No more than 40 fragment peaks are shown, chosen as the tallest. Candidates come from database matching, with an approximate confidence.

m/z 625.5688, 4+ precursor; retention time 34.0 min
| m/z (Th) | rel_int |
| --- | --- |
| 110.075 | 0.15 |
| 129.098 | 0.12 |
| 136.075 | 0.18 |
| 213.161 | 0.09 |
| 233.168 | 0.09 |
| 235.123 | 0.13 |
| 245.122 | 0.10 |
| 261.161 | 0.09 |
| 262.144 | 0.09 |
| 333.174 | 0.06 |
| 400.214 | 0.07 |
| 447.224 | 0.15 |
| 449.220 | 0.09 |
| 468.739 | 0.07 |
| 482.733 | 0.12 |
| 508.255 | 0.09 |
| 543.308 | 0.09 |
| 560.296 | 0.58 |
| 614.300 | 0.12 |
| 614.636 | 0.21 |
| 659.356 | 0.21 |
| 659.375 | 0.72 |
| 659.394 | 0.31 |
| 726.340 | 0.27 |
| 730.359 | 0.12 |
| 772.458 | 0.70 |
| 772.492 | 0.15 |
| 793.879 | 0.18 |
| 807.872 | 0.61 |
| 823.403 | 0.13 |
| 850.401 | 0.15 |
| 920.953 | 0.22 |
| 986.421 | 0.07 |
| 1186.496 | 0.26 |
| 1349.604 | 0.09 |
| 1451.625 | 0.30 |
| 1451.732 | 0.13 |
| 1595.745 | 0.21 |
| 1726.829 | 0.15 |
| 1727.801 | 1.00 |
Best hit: HKAEYTPHVDTGDYIIVLNADK, 90%
Mods: none
Molecular formula: C112H171N29O36
Calculated monoisotopic mass: 2498.2442 Da
Share of listed intensity explained: 62%
Species: Escherichia coli
Order not shown by the fragments: H1-T6, P7-H8, V9-D13, D21-K22
Identified fragments: 136.075 [Y immonium], 213.161 [int IV], 262.144 [y2], 333.174 [y3], 447.224 [y4], 449.220 [b4-NH3], 482.733 [b8(2+)], 560.296 [y5], 614.300 [b16(3+)], 614.636 [b16(3+)+i], 659.375 [y6], 726.340 [b13(2+)], 730.359 [b6], 772.458 [y7], 807.872 [b14(2+)], 920.953 [b16(2+)], 1727.801 [b15]

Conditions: The protease used was trypsin. These spectra were measured on TripleTOF 5600.